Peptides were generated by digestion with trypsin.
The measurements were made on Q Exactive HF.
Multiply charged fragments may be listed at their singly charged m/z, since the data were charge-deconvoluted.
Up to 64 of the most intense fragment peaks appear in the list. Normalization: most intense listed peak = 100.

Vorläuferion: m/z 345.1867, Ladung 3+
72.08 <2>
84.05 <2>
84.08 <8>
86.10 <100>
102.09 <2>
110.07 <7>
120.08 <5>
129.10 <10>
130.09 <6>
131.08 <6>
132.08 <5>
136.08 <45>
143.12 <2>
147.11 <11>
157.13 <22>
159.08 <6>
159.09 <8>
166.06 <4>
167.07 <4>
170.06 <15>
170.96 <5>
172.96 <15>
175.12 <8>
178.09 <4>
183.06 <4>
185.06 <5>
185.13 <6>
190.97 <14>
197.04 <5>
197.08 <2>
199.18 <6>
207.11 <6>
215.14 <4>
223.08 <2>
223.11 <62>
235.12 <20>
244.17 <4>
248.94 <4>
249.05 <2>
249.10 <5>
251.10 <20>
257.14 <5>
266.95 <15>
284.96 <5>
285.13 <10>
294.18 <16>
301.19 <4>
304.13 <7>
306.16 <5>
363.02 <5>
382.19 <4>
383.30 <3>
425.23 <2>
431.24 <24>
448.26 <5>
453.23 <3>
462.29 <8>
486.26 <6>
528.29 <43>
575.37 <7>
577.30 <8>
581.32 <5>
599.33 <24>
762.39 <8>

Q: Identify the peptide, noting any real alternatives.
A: LASYAPHFK
Confidence: 0.99
Not ruled out: n/a

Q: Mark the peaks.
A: Imm-K-NH3 84.08, Imm-L/I 86.10, Imm-H 110.07, Imm-F 120.08, y1-H2O 129.10, y1-NH3 130.09, int. AS-CO 131.08, Imm-Y 136.08, y1 147.11, a2 157.13, int. AS 159.08, b2 185.13, int. PH 235.12, a3 244.17, int. HF-CO 257.14, int. HF 285.13, y2 294.18, int. APH 306.16, int. PHF 382.19, y3 431.24, int. APHF 453.23, y4 528.29, y5 599.33, y6 762.39